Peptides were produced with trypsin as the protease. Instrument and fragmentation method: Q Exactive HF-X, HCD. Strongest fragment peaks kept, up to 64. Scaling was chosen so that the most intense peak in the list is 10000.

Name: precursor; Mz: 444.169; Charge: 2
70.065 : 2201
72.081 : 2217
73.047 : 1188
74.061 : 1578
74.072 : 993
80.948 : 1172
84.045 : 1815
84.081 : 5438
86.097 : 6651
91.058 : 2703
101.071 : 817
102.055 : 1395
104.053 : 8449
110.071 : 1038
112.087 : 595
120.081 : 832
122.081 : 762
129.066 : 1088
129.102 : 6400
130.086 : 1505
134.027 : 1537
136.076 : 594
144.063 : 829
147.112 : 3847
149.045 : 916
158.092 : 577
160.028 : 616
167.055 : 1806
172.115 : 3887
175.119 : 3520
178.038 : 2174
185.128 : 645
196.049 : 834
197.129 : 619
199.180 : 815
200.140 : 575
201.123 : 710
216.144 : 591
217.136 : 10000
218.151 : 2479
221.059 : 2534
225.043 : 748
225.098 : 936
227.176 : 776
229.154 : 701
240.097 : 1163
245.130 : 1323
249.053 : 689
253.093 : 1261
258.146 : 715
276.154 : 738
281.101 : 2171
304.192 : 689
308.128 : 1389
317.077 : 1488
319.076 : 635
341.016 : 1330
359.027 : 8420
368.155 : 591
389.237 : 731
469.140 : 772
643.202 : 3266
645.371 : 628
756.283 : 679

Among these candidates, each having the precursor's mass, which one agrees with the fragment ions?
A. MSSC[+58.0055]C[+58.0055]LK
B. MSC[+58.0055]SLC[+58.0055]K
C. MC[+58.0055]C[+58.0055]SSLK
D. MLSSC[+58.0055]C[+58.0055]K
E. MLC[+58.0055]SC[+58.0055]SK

Candidate D. Counting the matched b and y ions gives 2 for A, 3 for B, 2 for C, 6 for D and 4 for E.

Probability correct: 99%
Identified fragments: 147.11: y_1, 308.13: y_2, 469.14: y_3, 643.20: y_5, 756.28: y_6, 245.13: b_2, 129.10: y_1-H2O, 130.09: y_1-NH3, 217.14: a_2, 84.08: K-NH3 immonium, 86.10: L/I immonium, 104.05: M immonium